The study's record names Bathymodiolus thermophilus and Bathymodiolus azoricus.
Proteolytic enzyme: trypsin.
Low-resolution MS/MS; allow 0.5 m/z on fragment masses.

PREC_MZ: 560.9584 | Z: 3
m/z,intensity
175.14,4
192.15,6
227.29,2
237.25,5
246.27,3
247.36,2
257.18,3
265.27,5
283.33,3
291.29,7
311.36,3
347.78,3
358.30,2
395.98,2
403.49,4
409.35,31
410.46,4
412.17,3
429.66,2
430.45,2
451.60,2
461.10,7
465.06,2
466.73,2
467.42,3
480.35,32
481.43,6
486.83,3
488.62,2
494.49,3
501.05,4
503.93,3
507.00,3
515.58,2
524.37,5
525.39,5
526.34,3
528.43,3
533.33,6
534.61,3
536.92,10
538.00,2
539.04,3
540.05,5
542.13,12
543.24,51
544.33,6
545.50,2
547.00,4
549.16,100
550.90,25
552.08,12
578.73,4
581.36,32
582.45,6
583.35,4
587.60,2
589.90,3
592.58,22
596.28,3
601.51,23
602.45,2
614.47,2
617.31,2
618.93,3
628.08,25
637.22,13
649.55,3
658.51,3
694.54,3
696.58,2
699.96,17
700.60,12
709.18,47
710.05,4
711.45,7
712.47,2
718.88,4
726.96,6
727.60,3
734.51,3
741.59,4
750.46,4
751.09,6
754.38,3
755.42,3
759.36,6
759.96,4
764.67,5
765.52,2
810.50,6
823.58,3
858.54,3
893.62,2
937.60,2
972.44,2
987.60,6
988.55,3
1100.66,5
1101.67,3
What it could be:
1. YTTIHIEELTAYAR [0.99]
Modified residues: none | Molecular formula: C76H117N19O24 | Calculated monoisotopic mass: 1679.8519 Da | Mass error: +0.9 ppm | Intensity explained: 44% | Bond coverage: 8 of 13 | Measured neutral mass: 1679.853 Da
Fragment annotation: 175.14: y1+, 246.27: y2+, 265.27: b2+, 409.35: y3+, 410.46: y3+ isotope, 480.35: y4+, 481.43: y4+ isotope, 542.13: b9-H2O++, 550.90: b9++, 581.36: y5+, 582.45: y5+ isotope, 592.58: b10-H2O++, 601.51: b10++, 628.08: b11-H2O++, 637.22: b11++, 694.54: y6+, 699.96: y12-H2O++, 709.18: y12++, 823.58: y7+, 858.54: b7+, 987.60: b8+, 988.55: b8+ isotope, 1100.66: b9+, 1101.67: b9+ isotope